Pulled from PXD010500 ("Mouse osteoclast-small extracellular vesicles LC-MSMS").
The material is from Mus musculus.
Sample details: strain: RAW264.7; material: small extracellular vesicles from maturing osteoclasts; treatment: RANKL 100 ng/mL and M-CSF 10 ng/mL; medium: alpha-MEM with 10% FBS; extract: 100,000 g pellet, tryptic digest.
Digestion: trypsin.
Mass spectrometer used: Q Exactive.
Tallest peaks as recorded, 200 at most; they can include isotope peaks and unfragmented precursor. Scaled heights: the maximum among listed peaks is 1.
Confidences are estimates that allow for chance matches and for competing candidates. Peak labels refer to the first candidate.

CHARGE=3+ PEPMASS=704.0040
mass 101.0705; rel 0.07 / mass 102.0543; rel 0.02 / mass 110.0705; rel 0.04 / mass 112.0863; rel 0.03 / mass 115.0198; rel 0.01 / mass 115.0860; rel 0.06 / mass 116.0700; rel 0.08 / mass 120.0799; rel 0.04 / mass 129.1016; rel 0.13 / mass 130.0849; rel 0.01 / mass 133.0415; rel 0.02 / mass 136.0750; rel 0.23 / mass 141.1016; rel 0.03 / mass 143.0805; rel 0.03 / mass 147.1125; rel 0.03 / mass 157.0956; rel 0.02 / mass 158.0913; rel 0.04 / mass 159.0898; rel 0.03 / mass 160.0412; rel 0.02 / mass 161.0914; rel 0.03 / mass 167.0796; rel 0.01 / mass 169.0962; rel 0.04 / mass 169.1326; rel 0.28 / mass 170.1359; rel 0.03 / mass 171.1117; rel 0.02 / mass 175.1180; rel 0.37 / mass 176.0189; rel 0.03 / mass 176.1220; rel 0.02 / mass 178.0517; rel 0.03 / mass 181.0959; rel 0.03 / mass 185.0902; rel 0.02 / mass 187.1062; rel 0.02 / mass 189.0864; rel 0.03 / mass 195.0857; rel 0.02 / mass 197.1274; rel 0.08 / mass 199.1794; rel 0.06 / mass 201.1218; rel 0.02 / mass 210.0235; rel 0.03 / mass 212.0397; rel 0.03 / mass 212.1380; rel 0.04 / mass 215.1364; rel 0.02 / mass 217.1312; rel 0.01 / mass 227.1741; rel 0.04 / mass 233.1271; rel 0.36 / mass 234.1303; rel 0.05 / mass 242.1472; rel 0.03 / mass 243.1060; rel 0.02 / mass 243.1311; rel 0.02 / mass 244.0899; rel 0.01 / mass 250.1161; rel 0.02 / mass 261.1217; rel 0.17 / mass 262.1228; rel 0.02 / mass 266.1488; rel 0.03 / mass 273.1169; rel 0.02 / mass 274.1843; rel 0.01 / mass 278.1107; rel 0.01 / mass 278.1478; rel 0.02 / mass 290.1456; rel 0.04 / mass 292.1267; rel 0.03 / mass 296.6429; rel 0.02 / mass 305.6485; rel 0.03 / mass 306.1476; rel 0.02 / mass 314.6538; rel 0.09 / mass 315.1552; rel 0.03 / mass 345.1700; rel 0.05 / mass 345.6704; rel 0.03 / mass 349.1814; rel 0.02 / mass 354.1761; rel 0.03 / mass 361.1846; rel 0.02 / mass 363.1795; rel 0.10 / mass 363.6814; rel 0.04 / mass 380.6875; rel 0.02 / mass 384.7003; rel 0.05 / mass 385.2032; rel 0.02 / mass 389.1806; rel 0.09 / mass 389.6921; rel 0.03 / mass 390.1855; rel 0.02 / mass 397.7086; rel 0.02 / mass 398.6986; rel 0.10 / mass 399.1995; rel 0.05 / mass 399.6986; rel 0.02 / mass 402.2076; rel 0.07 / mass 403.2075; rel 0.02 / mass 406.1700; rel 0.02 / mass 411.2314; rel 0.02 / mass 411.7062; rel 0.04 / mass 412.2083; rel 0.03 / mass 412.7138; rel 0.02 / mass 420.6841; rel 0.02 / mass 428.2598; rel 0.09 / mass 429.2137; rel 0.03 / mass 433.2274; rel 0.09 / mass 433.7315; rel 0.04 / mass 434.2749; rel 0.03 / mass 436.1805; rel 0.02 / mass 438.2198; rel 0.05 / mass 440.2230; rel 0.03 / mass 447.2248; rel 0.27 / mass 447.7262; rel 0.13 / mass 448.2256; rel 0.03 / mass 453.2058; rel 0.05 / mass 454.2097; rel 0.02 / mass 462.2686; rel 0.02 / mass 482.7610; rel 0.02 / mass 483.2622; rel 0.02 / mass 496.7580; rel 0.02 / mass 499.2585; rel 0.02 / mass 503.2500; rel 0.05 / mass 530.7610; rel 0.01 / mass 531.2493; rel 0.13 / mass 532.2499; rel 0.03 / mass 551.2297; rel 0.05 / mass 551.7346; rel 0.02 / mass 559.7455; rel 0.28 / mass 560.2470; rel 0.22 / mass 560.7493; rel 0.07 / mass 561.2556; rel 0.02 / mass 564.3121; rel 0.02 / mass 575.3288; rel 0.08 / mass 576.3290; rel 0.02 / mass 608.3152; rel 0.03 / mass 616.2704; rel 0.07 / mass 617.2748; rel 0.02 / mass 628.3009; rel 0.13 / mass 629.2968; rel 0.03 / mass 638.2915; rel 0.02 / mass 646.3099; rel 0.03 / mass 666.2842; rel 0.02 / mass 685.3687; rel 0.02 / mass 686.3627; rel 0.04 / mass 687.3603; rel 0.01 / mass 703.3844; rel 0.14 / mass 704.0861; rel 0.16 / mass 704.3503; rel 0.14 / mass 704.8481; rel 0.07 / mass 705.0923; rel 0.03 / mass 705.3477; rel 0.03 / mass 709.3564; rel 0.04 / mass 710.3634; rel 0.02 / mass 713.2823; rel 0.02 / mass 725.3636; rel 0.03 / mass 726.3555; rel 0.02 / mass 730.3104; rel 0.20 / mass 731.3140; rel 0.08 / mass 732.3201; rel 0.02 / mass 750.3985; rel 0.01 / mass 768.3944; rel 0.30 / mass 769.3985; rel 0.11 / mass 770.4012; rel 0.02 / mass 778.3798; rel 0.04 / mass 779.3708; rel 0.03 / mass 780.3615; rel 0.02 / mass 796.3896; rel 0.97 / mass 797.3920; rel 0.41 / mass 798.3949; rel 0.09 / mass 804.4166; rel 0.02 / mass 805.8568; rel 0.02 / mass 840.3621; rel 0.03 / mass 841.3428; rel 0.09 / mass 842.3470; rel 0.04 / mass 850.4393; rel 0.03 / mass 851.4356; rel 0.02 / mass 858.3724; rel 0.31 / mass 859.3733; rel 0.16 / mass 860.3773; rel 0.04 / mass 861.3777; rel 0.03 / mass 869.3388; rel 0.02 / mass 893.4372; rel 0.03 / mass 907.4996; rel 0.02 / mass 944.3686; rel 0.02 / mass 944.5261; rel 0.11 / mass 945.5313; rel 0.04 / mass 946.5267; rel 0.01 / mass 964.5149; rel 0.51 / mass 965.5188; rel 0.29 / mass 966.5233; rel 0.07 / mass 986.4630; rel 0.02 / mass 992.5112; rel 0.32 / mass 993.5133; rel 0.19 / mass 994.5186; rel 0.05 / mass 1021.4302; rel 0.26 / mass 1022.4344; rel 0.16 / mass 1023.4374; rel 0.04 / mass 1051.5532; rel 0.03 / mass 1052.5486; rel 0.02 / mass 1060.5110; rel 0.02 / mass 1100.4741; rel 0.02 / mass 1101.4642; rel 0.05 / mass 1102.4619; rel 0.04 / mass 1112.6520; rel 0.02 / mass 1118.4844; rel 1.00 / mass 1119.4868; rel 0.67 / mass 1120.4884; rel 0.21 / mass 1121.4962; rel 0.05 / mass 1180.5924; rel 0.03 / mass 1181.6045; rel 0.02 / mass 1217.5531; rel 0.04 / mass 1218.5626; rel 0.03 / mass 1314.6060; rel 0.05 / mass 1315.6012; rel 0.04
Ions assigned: 175.1180 y1 +R, 290.1456 y2 +D, 453.2058 y3 +Y, 616.2704 y4 +Y, 730.3104 y5 +N, 858.3724 y6 +Q, 1021.4302 y7 +Y, 1118.4844 y8 +P, 559.7455 y8++, 1217.5531 y9 +V, 1314.6060 y10 +P, 189.0864 b2 +ST, 402.2076 b4 +GR, 531.2493 b5 +E, 628.3009 b6 +P, 314.6538 b6++, 363.1795 b7++ +P, 796.3896 b8 +A, 398.6986 b8++, 893.4372 b9 +P, 447.2248 b9++, 992.5112 b10 +V, 496.7580 b10++, 158.0913 y1-NH3, 273.1169 y2-NH3, 436.1805 y3-NH3, 713.2823 y5-NH3, 840.3621 y6-H2O, 841.3428 y6-NH3, 420.6841 y6-H2O++, 1100.4741 y8-H2O, 1101.4642 y8-NH3, 551.2297 y8-NH3++, 305.6485 b6-H2O++, 354.1761 b7-H2O++, 778.3798 b8-H2O, 779.3708 b8-NH3, 389.6921 b8-H2O++, 438.2198 b9-H2O++, 161.0914 a2, 768.3944 a8, 964.5149 a10, 141.1016 int. PA-CO, 169.0962 int. PA, 169.1326 int. PV-CO, 197.1274 int. PV, 233.1271 int. PY-CO, 243.1060 int. QN, 250.1161 int. NY-CO, 261.1217 int. PY, 266.1488 int. PPA, 278.1107 int. NY, 292.1267 int. YQ, 389.1806 int. PYQ, 406.1700 int. YQN, 440.2230 int. GREP, 462.2686 int. PPAPV, 666.2842 int. PYQNY, 101.0705 immonium Q, 102.0543 immonium E, 112.0863 immonium R-NH3, 136.0750 immonium Y, 170.1359 int. PV-CO isotope, 176.1220 y1 isotope, 234.1303 int. PY-CO isotope, 262.1228 int. PY isotope, 306.1476 b6-H2O++ isotope, 315.1552 b6++ isotope, 363.6814 b7++ isotope, 390.1855 int. PYQ isotope, 399.1995 b8++ isotope, 399.6986 b8++ 2nd isotope, 403.2075 b4 isotope, 447.7262 b9++ isotope, 448.2256 b9++ 2nd isotope, 454.2097 y3 isotope, 532.2499 b5 isotope, 551.7346 y8-NH3++ isotope, 560.2470 y8++ isotope, 560.7493 y8++ 2nd isotope, 561.2556 y8++ 3rd isotope, 617.2748 y4 isotope, 731.3140 y5 isotope, 732.3201 y5 2nd isotope, 769.3985 a8 isotope, 770.4012 a8 2nd isotope, 797.3920 b8 isotope, 798.3949 b8 2nd isotope, 842.3470 y6-NH3 isotope, 859.3733 y6 isotope, 860.3773 y6 2nd isotope, 861.3777 y6 3rd isotope, 965.5188 a10 isotope, 966.5233 a10 2nd isotope, 993.5133 b10 isotope, 994.5186 b10 2nd isotope, 1022.4344 y7 isotope, 1023.4374 y7 2nd isotope, 1102.4619 y8-NH3 isotope, 1119.4868 y8 isotope, 1120.4884 y8 2nd isotope, 1121.4962 y8 3rd isotope, 1218.5626 y9 isotope, 1315.6012 y10 isotope
Match: STGREPPAPVPYQNYYDR - 99%
Modified residues: none
Monoisotopic mass: 2108.9916 Da
Precursor error: -0.7 ppm
Matched intensity: 78%
Cleavages seen: 15 of 17
From protein: Proline-serine-threonine phosphatase-interacting protein 1 (Pstpip1, P97814)
Location: 273-290
Organism: Mus musculus
Order not shown by the fragments: S1-T2, G3-R4